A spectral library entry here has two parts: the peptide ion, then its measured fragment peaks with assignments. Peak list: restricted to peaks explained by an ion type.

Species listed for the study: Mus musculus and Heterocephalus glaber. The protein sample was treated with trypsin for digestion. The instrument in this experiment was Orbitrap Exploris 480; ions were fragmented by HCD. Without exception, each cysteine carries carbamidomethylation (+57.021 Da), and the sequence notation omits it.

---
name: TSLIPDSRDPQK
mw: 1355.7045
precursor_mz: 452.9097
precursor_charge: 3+
mz_array: [129.102,130.086,147.113,161.092,171.076,173.129,189.087,201.124,284.162,302.173,359.168,365.695,372.227,471.736,528.285,571.248,730.382,845.406,942.467]
intensity_array: [35,9,16,38,7,21,25,22,28,13,16,23,67,100,9,62,36,17,81]
ann: ["y(1)-H2O+","y(1)-NH3+","y(1)+","a(2)+","b(2)-H2O+","internal SL-CO","b(2)+","internal SL","b(3)-H2O+","b(3)+","internal DSR","y(6)++","y(3)+","y(8)++","y(9)++","internal PDSRD","y(6)+","y(7)+","y(8)+"]
Match confidence: 0.99